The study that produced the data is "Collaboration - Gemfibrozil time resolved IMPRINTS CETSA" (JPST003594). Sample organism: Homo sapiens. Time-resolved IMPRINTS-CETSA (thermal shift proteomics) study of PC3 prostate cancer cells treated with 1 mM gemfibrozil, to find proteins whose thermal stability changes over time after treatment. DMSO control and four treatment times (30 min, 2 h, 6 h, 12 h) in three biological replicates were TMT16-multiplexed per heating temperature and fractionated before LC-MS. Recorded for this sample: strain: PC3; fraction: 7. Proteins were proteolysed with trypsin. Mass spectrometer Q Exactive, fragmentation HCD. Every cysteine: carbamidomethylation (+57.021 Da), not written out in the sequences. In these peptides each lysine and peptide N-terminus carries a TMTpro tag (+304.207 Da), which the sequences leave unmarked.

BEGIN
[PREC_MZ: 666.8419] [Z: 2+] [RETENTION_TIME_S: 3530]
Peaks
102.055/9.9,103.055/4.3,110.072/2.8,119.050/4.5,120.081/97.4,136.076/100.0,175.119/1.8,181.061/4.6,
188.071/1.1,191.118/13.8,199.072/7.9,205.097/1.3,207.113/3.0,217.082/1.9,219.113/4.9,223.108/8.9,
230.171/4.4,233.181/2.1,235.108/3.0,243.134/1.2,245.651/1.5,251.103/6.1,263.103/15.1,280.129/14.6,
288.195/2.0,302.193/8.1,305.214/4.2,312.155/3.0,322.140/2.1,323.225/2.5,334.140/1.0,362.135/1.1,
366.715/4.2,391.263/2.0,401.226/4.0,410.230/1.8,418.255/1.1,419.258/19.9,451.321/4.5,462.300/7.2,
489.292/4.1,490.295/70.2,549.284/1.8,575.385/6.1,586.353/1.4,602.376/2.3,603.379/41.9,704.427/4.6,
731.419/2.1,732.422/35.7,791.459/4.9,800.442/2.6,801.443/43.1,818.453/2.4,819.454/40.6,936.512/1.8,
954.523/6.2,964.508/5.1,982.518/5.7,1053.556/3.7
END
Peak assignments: 280.129 (y2), 419.258 (b1), 490.295 (b2), 603.379 (b3), 732.422 (b4), 819.454 (b5), 982.518 (b6), 1053.556 (b7), 263.103 (y2-17), 334.140 (y3-17), 586.353 (b3-17), 801.443 (b5-18), 964.508 (b6-18), 391.263 (a1), 462.300 (a2), 575.385 (a3), 704.427 (a4), 791.459 (a5), 954.523 (a6), 191.118 (int. AF-28), 199.072 (int. ES-18), 207.113 (int. YA-28), 217.082 (int. ES), 219.113 (int. AF), 223.108 (int. SY-28), 235.108 (int. YA), 243.134 (int. LE), 251.103 (int. SY), 322.140 (int. SYA), 102.055 (immonium E), 120.081 (immonium F), 136.076 (immonium Y), 305.214 (tag ion)
Peptide candidates:
* NALESYAFN (99%)
Monoisotopic mass: 1331.6682 Da | Precursor mass error: +0.8 ppm | Intensity explained: 88% | Backbone bonds with an ion: 7 of 8 | Measured neutral mass: 1331.669 Da | Termini: one end was not made by the enzyme | Stretches of unproven order: F8-N9